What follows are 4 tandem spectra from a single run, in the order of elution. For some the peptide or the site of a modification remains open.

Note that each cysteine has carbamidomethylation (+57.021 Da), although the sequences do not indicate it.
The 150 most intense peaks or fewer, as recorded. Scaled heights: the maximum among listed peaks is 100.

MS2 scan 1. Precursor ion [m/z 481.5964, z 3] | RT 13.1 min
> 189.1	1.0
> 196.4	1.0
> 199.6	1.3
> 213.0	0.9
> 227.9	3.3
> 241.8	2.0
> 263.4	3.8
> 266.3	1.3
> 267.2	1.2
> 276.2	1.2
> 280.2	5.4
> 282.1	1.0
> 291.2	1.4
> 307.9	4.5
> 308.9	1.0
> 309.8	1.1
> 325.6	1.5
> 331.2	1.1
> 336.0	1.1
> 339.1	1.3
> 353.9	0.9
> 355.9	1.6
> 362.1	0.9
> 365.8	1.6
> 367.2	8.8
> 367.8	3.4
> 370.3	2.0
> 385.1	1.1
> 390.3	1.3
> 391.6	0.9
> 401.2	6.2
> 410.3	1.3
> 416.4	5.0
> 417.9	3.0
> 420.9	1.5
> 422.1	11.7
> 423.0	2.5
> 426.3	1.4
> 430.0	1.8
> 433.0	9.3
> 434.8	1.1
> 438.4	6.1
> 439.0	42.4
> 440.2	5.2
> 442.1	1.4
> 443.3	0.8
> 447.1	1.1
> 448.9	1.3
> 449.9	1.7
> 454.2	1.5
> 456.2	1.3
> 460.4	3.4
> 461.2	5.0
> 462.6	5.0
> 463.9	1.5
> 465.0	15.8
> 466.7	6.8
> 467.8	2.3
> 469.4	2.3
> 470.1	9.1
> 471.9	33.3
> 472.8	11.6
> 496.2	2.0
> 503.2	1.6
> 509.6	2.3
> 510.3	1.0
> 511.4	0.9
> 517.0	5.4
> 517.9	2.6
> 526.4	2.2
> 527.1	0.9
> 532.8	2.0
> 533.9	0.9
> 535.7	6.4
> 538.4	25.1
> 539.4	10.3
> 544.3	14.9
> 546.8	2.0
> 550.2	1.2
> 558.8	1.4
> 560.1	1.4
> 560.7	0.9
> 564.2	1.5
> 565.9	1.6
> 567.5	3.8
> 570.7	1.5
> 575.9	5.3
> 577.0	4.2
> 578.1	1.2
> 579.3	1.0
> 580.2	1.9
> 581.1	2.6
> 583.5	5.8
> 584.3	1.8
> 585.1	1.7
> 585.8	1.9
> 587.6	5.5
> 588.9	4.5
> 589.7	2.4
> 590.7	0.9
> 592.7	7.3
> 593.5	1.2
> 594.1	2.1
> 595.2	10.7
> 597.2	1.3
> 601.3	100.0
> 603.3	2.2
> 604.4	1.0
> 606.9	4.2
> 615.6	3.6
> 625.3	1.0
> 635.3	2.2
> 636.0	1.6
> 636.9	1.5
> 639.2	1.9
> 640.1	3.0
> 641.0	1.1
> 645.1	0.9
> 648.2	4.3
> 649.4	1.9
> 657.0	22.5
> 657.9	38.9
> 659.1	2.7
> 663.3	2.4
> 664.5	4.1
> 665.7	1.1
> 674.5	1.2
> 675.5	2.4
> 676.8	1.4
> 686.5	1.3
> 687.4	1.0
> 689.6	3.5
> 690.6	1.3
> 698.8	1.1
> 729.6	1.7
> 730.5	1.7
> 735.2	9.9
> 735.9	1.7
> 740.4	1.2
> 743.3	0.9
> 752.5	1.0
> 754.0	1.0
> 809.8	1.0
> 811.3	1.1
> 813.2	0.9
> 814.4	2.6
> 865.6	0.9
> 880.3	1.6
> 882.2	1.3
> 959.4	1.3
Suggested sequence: GAINQQTDAAGLRK
Conf.: high
Elemental formula: C59H103N21O21 | Protein: Tyrosine--tRNA ligase (tyrS, A0A2T5IPC6) | Species: Trichococcus patagoniensis | Measured neutral mass: 1441.767 Da
Peak annotations: 601.3 is y11++; 439.0 is y12+++; 657.9 is y12++; 544.3 is y5 or y10++; 595.2 is b6-NH3

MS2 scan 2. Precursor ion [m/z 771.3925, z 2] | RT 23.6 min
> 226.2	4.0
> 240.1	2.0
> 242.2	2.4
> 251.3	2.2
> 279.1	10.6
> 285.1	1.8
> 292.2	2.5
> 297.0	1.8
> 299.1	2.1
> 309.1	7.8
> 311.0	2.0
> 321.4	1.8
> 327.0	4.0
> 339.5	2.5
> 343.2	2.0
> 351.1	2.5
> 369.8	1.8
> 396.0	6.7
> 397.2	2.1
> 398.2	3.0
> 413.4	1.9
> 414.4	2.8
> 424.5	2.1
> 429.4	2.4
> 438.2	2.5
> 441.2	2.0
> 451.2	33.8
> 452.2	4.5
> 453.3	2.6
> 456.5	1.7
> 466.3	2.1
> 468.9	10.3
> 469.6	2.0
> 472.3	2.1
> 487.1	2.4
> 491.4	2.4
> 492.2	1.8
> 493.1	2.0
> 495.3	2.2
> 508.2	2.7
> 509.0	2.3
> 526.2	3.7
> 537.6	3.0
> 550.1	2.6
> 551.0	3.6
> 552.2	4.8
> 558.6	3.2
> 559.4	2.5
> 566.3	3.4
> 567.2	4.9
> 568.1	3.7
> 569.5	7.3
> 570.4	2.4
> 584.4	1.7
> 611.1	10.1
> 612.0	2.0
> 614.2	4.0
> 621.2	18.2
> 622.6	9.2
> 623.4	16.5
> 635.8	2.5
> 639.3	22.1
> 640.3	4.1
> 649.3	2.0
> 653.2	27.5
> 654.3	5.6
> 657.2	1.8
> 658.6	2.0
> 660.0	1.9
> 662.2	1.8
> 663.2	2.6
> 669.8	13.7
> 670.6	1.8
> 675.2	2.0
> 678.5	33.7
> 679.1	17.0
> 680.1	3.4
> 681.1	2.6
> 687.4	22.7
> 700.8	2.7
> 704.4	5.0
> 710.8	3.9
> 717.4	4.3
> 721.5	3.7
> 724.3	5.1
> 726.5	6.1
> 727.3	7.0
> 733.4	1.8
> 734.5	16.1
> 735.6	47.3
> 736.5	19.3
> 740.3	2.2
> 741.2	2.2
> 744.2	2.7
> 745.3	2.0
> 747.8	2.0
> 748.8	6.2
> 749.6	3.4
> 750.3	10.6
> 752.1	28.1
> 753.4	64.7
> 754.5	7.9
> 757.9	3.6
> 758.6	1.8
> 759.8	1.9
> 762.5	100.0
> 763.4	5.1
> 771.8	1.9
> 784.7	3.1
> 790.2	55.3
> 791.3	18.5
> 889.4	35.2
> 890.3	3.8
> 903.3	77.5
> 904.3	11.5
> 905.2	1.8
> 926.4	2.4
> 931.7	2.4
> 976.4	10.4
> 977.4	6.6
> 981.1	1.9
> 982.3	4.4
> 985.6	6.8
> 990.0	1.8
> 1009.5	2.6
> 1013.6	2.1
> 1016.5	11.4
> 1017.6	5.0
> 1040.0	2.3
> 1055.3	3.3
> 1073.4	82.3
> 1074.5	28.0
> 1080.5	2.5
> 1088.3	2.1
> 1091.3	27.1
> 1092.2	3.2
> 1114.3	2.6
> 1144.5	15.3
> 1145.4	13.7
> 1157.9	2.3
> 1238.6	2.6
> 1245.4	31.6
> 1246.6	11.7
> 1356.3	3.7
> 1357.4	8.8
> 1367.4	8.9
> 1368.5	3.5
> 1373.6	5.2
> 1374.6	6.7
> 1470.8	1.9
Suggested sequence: APQTAGIIHSDFER
Conf.: very high
Elemental formula: C67H104N20O22 | Protein: Ribosome-binding ATPase YchF (ychF, A0A2T5IIE0) | Species: Trichococcus patagoniensis | Measured neutral mass: 1540.770 Da
Peak annotations: 762.5 is p-H2O++; 1073.4 is y9; 903.3 is y7; 790.2 is y6; 735.6 is y13++; 889.4 is b9; 451.2 is y3; 1245.4 is y11; 653.2 is y5; 687.4 is y12++; 639.3 is b7; 791.3 is y6 isotope; 621.2 is b7-H2O; 623.4 is y11++; 1144.5 is y10; 1145.4 is y10 isotope; 1246.6 is y11 isotope; 904.3 is y7 isotope; 1016.5 is y8; 279.1 is b3-H2O; 976.4 is b10; 1367.4 is b13; 977.4 is b10 isotope; 654.3 is y5 isotope; 1373.6 is y12; 1017.6 is y8 isotope; 640.3 is b7 isotope; 890.3 is b9 isotope; 526.2 is b6; 1368.5 is b13 isotope; 566.3 is y4; 508.2 is b6-H2O; 1238.6 is b12; 297.0 is b3

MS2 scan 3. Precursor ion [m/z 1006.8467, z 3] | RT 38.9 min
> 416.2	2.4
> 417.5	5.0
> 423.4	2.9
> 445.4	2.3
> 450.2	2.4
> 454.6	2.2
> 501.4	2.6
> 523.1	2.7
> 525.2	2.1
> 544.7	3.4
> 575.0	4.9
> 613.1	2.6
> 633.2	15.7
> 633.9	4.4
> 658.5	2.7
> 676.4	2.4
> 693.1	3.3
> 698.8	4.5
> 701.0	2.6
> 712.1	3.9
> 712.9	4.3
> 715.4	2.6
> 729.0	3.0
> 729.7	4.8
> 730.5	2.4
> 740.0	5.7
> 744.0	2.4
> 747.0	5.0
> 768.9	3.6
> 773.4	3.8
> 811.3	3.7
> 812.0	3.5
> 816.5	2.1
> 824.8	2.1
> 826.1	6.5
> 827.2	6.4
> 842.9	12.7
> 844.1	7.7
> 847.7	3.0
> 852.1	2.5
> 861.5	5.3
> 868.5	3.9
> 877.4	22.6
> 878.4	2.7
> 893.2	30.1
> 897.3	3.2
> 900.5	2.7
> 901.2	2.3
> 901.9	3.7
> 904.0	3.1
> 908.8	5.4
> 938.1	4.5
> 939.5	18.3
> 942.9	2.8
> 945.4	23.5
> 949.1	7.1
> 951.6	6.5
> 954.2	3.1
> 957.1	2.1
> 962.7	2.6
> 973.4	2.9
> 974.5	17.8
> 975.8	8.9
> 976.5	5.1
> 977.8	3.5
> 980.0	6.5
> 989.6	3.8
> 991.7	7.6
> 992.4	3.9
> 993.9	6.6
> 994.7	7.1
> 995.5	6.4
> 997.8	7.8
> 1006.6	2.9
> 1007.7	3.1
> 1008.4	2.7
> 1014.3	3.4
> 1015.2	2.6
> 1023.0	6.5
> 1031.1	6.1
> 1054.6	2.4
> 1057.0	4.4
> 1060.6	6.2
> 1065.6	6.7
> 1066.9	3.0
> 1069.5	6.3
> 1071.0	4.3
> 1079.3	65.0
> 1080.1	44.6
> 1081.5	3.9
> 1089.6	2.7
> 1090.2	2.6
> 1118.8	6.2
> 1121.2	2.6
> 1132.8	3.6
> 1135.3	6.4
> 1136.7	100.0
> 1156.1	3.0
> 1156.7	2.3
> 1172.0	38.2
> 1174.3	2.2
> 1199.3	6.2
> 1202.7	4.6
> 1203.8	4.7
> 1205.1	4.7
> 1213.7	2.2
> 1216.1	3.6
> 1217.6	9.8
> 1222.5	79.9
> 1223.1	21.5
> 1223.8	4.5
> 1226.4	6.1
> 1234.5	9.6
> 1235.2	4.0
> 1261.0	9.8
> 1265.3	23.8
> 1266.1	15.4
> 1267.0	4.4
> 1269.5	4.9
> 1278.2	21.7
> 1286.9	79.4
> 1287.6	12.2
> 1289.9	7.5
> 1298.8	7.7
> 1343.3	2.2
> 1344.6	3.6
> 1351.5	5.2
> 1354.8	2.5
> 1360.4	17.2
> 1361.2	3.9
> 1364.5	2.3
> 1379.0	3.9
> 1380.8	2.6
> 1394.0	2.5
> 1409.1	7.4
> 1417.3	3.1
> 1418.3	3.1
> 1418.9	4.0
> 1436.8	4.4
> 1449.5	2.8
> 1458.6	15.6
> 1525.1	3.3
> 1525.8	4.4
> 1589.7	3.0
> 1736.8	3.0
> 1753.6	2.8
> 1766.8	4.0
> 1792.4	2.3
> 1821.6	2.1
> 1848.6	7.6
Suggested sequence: IANFETANPLYYRAEPVGCTNTILYK
Conf.: very high
Elemental formula: C137H208N34O41S | Protein: Probable manganese-dependent inorganic pyrophosphatase (ppaC, A0A2T5IKW1) | Species: Trichococcus patagoniensis | Measured neutral mass: 3017.518 Da
Peak annotations: 1136.7 is y19++; 1222.5 is y21++; 1286.9 is y22++; 1079.3 is y18++; 1172.0 is y20++; 893.2 is y15++; 1265.3 is y11; 945.4 is y24+++; 877.4 is b15++; 1278.2 is y22-H2O++; 939.5 is y24-H2O+++; 974.5 is y16++; 1360.4 is y23++; 633.2 is y11++; 1266.1 is y11 isotope; 1217.6 is b11-NH3; 1234.5 is b11; 975.8 is b17++; 1069.5 is y9

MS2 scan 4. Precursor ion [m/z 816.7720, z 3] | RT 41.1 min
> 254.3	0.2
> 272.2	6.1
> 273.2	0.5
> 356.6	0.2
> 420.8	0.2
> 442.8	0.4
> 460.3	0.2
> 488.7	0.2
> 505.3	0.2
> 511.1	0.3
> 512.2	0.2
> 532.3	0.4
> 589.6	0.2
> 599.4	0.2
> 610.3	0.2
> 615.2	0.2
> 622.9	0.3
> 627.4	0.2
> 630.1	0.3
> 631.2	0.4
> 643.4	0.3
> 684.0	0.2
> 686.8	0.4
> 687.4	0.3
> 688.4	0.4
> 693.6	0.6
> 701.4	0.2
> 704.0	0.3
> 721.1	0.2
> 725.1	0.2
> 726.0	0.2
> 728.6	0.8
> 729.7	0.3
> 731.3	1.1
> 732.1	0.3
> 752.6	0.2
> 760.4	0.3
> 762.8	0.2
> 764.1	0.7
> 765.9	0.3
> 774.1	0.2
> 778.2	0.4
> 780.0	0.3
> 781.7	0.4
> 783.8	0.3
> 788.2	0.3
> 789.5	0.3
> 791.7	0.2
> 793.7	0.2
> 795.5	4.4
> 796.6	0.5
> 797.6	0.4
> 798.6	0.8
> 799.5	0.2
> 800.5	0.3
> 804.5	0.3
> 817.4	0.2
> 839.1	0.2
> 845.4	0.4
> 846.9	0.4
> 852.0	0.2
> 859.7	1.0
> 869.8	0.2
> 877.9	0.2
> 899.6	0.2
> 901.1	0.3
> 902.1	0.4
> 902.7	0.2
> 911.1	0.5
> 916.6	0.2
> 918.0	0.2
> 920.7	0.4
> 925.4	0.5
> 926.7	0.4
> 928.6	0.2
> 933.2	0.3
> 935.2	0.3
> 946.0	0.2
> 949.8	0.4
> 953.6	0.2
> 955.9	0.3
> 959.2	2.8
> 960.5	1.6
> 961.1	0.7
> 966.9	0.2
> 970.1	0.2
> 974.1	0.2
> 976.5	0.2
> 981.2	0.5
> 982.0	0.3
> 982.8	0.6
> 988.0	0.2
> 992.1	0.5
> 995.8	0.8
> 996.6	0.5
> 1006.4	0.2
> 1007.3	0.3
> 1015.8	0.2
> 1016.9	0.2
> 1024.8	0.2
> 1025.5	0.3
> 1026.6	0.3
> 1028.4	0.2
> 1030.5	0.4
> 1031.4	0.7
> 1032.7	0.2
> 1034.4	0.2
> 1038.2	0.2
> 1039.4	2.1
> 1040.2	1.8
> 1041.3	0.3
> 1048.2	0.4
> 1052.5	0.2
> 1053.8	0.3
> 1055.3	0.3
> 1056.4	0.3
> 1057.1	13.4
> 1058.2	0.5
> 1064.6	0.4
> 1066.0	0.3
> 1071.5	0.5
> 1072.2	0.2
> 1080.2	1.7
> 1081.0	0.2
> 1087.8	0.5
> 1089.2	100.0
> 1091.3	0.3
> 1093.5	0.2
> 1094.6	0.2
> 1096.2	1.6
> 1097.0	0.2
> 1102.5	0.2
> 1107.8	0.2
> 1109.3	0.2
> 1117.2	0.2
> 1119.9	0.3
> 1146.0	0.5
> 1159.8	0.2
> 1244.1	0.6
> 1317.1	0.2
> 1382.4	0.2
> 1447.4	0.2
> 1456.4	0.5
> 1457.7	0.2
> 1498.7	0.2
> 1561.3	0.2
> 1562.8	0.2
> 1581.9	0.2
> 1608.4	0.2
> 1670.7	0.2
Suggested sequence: FLGGIKDM[Oxidation]PRIPDVM[Oxidation]FIVDPR
Conf.: low
Measured neutral mass: 2447.294 Da
Peak annotations: 1089.2 is b19++; 1057.1 is y18-H2O++; 272.2 is y2

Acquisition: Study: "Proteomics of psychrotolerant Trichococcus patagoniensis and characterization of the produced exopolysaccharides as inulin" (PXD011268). The origin of the sample is Trichococcus patagoniensis. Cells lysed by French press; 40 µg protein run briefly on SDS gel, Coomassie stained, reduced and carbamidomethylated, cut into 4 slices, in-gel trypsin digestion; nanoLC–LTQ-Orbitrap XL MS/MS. Sample details: strain: DSM 18806T; material: cells; treatment: growth at 0 °C; extract: French press lysate, in-gel tryptic digest; fraction: gel slice c. Digestion was done with trypsin. Ions fragmented via CID. MS2 resolution: low (0.5 m/z tolerance).